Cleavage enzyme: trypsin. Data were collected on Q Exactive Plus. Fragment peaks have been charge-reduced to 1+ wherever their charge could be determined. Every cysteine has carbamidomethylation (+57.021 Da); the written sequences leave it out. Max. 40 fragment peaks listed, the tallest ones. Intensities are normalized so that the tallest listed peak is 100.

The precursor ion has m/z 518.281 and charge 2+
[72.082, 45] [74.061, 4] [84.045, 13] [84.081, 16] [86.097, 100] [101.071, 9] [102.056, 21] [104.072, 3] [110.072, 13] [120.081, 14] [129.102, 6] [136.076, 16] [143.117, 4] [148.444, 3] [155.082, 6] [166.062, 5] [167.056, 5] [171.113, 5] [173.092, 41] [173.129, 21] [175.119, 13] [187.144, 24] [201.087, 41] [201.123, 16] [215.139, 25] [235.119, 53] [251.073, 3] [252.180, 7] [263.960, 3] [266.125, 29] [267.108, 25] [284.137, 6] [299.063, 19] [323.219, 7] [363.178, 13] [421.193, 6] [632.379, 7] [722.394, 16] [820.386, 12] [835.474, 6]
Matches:
#1 AELGNLDAPK(+8) - tentative
Annotated peaks: E-H2O immonium (84.045) | L/I immonium (86.097) | E immonium (102.056) | a2 (173.092) | b2 (201.087) | y2 (252.180) | y3 (323.219) | y7 (722.394) | y8 (835.474)